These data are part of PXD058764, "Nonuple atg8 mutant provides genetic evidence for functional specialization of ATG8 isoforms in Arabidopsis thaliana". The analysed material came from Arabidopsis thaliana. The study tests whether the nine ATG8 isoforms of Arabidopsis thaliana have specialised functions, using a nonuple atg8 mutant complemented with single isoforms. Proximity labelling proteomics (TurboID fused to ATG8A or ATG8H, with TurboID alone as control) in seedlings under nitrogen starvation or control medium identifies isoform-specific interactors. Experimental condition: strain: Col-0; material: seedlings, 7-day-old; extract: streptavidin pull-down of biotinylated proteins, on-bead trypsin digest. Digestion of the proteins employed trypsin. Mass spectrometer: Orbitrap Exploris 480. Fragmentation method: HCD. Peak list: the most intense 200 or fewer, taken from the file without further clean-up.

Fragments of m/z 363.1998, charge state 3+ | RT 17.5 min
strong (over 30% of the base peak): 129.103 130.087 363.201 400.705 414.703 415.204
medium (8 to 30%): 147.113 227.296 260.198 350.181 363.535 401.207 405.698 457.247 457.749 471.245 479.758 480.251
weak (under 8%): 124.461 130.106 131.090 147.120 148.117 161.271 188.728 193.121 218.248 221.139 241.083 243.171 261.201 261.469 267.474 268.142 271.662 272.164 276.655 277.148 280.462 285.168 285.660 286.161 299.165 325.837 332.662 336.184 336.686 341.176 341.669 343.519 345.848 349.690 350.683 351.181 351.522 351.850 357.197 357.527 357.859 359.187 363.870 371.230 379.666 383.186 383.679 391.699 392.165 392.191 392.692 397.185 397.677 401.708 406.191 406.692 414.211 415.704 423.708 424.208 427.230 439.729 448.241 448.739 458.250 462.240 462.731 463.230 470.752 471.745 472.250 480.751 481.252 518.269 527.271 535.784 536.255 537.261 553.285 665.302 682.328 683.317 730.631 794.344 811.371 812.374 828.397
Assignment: QRREEELK (confident)
Formula: C44H78N16O16
Calculated monoisotopic mass: 1086.5782 Da
Share of listed intensity explained: 62%
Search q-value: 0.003
Measured neutral mass: 1086.578 Da
Assigned peaks: y1 147.113 | y2 260.198 | b2 285.168 | b3++ 221.139 | b4++ 285.660 | b5++ 350.181 | b6 828.397 | b6++ 414.703 | b7++ 471.245 | y1-H2O 129.103 | y1-NH3 130.087 | y2-NH3 243.171 | y3-H2O 371.230 | b2-NH3 268.142 | b4-NH3 553.285 | b4-H2O++ 276.655 | b4-NH3++ 277.148 | b5-NH3 682.328 | b5-H2O++ 341.176 | b5-NH3++ 341.669 | b6-NH3 811.371 | b6-H2O++ 405.698 | b6-NH3++ 406.191 | b7-H2O++ 462.240 | b7-NH3++ 462.731 | prec-H2O+++ 357.197 | prec-NH3+++ 357.527 | prec+++ 363.201 | y1-H2O isotope 130.106 | y1-NH3 isotope 131.090 | y1 isotope 148.117 | y2 isotope 261.201 | b4++ isotope 286.161 | b5++ isotope 350.683 | b5++ 2nd isotope 351.181 | prec-NH3+++ isotope 357.859 | prec+++ isotope 363.535 | prec+++ 2nd isotope 363.870 | b6-NH3++ isotope 406.692 | b6++ isotope 415.204 | b6++ 2nd isotope 415.704 | b7-NH3++ isotope 463.230 | b7++ isotope 471.745 | b7++ 2nd isotope 472.250 | b6-NH3 isotope 812.374